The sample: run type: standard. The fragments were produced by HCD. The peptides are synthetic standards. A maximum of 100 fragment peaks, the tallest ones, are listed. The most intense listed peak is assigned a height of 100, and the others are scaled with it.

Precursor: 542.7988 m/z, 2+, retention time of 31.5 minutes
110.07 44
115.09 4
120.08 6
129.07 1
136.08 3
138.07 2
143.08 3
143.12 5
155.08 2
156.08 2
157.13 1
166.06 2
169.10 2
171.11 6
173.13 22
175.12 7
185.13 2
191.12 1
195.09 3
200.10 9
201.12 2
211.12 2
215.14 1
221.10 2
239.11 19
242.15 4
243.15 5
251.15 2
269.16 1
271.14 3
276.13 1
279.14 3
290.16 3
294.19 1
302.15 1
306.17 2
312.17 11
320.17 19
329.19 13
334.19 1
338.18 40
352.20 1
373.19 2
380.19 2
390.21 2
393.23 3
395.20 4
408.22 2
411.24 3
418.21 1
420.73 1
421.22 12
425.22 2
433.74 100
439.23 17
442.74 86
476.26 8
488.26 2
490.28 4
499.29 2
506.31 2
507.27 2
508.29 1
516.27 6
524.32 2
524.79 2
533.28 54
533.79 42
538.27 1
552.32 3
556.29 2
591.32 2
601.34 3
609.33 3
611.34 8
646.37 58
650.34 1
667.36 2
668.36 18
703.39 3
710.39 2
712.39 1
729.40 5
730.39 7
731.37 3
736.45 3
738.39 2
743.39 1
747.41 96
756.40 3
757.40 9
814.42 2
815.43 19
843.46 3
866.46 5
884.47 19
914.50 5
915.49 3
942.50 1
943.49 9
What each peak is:
imm(H): 110.07
imm(F): 120.08
PG internal: 155.08
a2: 173.13
y1: 175.12
b2: 201.12
HT-CO internal: 211.12
TL internal: 215.14
HT-H2O internal: 221.10
HT internal: 239.11
IH internal: 251.15
y3-NH3: 312.17
b3-H2O: 320.17
y3: 329.19
IHT-H2O internal: 334.19
b3: 338.18
IHT internal: 352.20
a4: 411.24
b4-H2O: 421.22
y8-H2O++: 433.74
b4: 439.23
y8++: 442.74
y4: 476.26
y9-H2O++: 490.28
y9++: 499.29
a5: 524.32
y5: 533.28
precursor-H2O++: 533.79
b5: 552.32
b6-H2O: 591.32
b6: 609.33
y6: 646.37
y7-H2O: 729.40
y7-NH3: 730.39
b7-H2O: 738.39
y7: 747.41
b7: 756.40
y8-H2O: 866.46
y8: 884.47
Assignment: SIHTLGFPGR 0.99
PTMs: none | Monoisotopic mass: 1083.5825 Da | Residues the ladder does not order: P8-G9
Further peaks fit a co-eluting peptide: AVALELQANR (2+, m/z 542.81): b2 171.11, b3 242.15, y4 488.26, y5 601.34, y8 914.50